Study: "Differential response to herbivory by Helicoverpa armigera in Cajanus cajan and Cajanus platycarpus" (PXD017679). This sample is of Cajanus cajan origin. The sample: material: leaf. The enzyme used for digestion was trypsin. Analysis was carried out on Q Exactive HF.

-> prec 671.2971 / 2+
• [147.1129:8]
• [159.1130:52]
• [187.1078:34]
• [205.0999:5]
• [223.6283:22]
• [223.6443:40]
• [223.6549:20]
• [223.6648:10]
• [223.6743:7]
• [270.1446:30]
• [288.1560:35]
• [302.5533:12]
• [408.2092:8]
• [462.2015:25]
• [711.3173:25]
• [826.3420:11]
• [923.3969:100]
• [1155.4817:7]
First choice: SVTMPDSTDSSSK
Confidence in the match: firm, 99%
Chemical formula: C52H88N14O25S | Calculated monoisotopic mass: 1340.5766 Da | Bonds covered: 7 of 12 | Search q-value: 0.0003 | Organism: Cajanus cajan | Observed mass: 1340.580 Da | Residues whose order the peaks leave open: S1-V2, S7-D9
Assigned peaks: {"y1+ +K": 147.1129, "y4+ +SSS": 408.2092, "y7+ +STD": 711.3173, "y8+ +D": 826.3420, "y9+ +P": 923.3969, "y9++": 462.2015, "y11+ +TM": 1155.4817, "b2+ +SV": 187.1078, "b3+ +T": 288.1560, "b3-H2O+": 270.1446, "a2+": 159.1130}